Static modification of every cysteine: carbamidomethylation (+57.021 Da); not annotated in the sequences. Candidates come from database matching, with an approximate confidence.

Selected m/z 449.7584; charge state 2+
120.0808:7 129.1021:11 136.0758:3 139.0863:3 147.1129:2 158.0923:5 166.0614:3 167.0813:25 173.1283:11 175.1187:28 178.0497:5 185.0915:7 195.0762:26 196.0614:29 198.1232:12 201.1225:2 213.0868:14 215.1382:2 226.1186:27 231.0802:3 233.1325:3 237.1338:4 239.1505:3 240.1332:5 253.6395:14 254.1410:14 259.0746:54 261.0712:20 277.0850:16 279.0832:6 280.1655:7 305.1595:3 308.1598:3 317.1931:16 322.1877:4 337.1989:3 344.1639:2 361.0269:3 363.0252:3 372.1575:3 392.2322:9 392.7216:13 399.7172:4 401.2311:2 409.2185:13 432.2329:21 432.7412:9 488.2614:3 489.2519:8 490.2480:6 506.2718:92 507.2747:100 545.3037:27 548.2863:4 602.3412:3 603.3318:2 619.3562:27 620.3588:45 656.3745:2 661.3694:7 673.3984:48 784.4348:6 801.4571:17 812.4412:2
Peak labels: 175.1187 -> y1 | 317.1931 -> y3 | 545.3037 -> y5 | 673.3984 -> y6 | 337.1989 -> y6++ | 801.4571 -> y7 | 401.2311 -> y7++ | 226.1186 -> b2 | 158.0923 -> y1-NH3 | 656.3745 -> y6-NH3 | 784.4348 -> y7-NH3 | 392.7216 -> y7-NH3++ | 198.1232 -> a2
Candidate: PQKLDAAR [very high, 98%]
Elemental formula: C38H67N13O12 | Error: -1.1 ppm | Share of listed intensity explained: 23% | Backbone bonds with an ion: 5 of 7 | Protein: Vitellogenin domain-containing protein (apobb.1, A0A8C4GX89) | Observed mass: 897.502 Da | Residues the ladder does not order: L4-D5

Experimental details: This one is from Dicentrarchus labrax. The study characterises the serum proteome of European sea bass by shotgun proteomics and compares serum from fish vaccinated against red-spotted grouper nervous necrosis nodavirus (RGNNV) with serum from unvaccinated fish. The sample: material: blood serum. Protease: trypsin. Recorded on Orbitrap Exploris 480.